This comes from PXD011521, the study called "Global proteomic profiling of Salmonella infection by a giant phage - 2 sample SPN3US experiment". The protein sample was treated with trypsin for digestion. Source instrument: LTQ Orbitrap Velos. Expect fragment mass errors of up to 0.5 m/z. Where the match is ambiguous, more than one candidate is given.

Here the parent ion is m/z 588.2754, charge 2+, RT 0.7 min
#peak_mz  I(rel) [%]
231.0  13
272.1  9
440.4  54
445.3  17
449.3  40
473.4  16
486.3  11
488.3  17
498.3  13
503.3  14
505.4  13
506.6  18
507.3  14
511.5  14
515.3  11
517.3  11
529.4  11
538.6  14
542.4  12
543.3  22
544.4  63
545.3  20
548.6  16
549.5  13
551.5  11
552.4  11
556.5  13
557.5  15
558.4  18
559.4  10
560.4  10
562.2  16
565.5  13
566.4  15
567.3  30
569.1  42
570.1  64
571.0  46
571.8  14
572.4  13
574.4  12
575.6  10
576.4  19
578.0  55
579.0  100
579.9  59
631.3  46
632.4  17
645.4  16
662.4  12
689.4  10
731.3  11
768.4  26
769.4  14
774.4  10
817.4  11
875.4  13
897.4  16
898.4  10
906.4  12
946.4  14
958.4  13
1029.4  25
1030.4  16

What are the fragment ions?
y4 445.3 | y5 +W 631.3 | y6 +H 768.4 | y7 +E 897.4 | y7²⁺ 449.3 | b5 731.3 | b7 +NL 958.4 | b8 +A 1029.4 | y7-H2O²⁺ 440.4 | p-H2O²⁺ 579.0 | y5 13C 632.4 | y6 13C 769.4 | y7 13C 898.4 | b8 13C 1030.4

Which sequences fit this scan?
YDEHWNLAK - high

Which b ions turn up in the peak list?
b5, b7 and b8.